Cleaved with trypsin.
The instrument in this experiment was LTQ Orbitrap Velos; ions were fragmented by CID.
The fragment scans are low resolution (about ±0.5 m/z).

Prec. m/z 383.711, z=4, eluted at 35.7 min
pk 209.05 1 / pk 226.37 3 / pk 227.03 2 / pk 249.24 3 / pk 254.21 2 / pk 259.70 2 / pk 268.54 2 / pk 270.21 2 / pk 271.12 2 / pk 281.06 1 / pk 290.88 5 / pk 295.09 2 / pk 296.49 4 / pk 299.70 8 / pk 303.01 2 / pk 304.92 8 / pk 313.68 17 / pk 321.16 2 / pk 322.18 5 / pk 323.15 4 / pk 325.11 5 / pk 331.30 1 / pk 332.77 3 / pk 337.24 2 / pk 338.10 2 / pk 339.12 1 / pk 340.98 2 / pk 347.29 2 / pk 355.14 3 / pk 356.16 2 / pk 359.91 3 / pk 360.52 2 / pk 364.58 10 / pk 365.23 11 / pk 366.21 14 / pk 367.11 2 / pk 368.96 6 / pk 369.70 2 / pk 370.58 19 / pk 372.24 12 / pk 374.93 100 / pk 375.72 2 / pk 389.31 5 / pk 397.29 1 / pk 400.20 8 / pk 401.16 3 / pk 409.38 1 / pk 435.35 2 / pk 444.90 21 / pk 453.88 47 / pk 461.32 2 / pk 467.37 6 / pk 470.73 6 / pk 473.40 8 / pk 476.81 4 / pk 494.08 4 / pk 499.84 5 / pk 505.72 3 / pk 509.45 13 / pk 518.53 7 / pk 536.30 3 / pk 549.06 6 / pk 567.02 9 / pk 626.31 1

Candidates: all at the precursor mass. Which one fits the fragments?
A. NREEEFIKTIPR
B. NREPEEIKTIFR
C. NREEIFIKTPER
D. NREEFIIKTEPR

B, peptide NREPEEIKTIFR. b and y ions matched to peaks: 5 for A, 19 for B, 6 for C and 7 for D.

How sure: very high
Identified fragments: y7++ (453.88), y7-H2O++ (444.90), b5++ (313.68), y8-H2O++ (509.45), a3+ (372.24), y9++ (567.02), b3+ (400.20), y11+++ (473.40), y2+ (322.18), y4+ (536.30), b3+ isotope (401.16), y3+ (435.35), b2+ (271.12)